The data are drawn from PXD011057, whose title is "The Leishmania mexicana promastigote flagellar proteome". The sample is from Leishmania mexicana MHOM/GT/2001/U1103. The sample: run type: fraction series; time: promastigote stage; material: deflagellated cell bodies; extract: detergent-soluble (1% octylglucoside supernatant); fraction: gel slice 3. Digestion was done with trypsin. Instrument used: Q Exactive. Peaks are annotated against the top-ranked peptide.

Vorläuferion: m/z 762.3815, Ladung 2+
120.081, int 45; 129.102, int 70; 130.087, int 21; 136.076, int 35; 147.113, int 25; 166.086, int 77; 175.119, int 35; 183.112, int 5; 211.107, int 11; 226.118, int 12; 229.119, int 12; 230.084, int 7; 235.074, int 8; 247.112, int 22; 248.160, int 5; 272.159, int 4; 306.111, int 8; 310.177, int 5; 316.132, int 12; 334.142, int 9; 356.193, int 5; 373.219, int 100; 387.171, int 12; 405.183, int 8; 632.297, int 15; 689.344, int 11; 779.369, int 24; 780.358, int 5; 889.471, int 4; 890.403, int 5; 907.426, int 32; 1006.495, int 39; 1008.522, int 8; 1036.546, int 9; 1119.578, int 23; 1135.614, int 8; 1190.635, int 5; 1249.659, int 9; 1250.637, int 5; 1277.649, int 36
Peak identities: 175.12 y1 +R | 373.22 y3 +PT | 632.30 y6 +GSD | 779.37 y7 +F | 907.43 y8 +Q | 1006.50 y9 +V | 1119.58 y10 +L | 1277.65 y12 +SA | 247.11 b2 +VM[Oxidation] | 334.14 b3 +S | 405.18 b4 +A | 356.19 y3-NH3 | 890.40 y8-NH3 | 183.11 b2-CH4SO | 316.13 b3-H2O | 387.17 b4-H2O | 235.07 int(M[Oxidation]S) | 272.16 int(SAL) | 306.11 int(M[Oxidation]SA) | 120.08 immonium F
ID: VM[Oxidation]SALVQFGSDPTR
Confidence: confident, 99%
PTMs: oxidation on M2
Chemical formula: C65H106N18O22S
Monoisotopic mass: 1522.7450 Da
Mass error: +2.3 ppm
Intensity explained: 57%
Bonds covered: 9 of 13
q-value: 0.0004
Protein: Pumilio-repeat, RNA-binding protein (LMXM_11_0470, E9ANJ3)
Neutral mass: 1522.748 Da